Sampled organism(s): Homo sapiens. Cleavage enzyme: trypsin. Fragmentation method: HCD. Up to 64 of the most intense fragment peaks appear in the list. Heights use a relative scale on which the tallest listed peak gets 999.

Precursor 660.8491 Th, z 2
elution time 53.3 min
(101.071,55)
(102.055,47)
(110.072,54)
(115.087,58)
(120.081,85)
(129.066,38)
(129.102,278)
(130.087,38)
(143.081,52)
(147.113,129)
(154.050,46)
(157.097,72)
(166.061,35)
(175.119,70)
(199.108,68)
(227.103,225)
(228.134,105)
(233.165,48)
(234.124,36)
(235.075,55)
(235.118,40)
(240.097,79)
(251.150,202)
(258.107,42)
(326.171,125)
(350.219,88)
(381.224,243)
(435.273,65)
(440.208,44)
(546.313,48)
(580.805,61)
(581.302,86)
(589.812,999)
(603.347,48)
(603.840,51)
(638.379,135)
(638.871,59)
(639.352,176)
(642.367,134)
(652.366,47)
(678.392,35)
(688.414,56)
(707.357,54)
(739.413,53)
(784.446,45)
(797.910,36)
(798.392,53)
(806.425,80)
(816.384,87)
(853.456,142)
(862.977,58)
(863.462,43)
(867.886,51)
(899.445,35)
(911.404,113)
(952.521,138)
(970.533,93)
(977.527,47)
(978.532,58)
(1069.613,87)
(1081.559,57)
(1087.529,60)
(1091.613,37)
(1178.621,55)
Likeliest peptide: (carb)-VPEVNSSALPHK (confidence 99%)
Mods: carbamylation on the N-terminus; Intensity explained: 45%; Species: Homo sapiens
Peak labels: 102.055 -> immonium E; 110.072 -> immonium H; 115.087 -> a1; 129.102 -> y1-H2O; 130.087 -> y1-NH3; 143.081 -> b1; 147.113 -> y1; 326.171 -> internal-PEV; 381.224 -> y3; 580.805 -> y11-H2O^2+; 581.302 -> y11-NH3^2+; 589.812 -> y11^2+; 652.366 -> y6; 739.413 -> y7; 853.456 -> y8; 952.521 -> y9; 1081.559 -> y10; 1178.621 -> y11